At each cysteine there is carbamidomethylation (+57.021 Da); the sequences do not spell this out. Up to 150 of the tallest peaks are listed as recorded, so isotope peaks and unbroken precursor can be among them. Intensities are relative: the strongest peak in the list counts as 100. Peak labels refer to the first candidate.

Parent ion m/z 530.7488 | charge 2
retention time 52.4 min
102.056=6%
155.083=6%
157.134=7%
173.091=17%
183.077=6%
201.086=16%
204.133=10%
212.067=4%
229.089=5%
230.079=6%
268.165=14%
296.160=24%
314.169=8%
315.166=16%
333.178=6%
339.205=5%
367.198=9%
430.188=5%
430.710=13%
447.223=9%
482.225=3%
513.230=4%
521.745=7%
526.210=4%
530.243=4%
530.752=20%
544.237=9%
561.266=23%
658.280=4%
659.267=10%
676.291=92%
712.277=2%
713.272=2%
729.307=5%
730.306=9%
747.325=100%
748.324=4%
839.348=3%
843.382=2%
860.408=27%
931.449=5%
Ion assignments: y2 = 204.133, y3 = 333.178, y4 = 447.223, y5 = 561.266, y6 = 676.291, y7 = 747.325, y8 = 860.408, y8^2+ = 430.710, y9 = 931.449, b2 = 201.086, b3 = 314.169, y3-H2O = 315.166, y4-NH3 = 430.188, y5-NH3 = 544.237, y6-H2O = 658.280, y6-NH3 = 659.267, y7-H2O = 729.307, y7-NH3 = 730.306, y8-NH3 = 843.382, b2-H2O = 183.077, b3-H2O = 296.160, b4-H2O = 367.198, b5-H2O = 482.225, b8-H2O = 839.348, a1 = 102.056, a2 = 173.091, p-H2O^2+ = 521.745, p^2+ = 530.752, internal DN = 230.079, y7 isotope = 748.324
Potential peptides:
#1 EALADNNEGK | 99%
Calculated monoisotopic mass: 1059.4833 Da | Precursor mass error: -0.2 ppm | Backbone bonds with an ion: 8 of 9 | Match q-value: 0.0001 | Precursor neutral mass: 1059.483 Da | Residues the ladder does not order: G9-K10

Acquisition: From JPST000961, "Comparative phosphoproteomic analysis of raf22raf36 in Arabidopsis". Sample from Arabidopsis thaliana. The study examines how the Raf-like kinases Raf36 and Raf22, which act downstream of SnRK2 kinases, shape abscisic acid (ABA) signalling in Arabidopsis. Phosphoproteomes of wild-type and raf22raf36-1 double mutant plants were compared to find proteins phosphorylated downstream of these kinases. Protein cleavage by trypsin. Tandem mass spectra were obtained on TripleTOF 5600.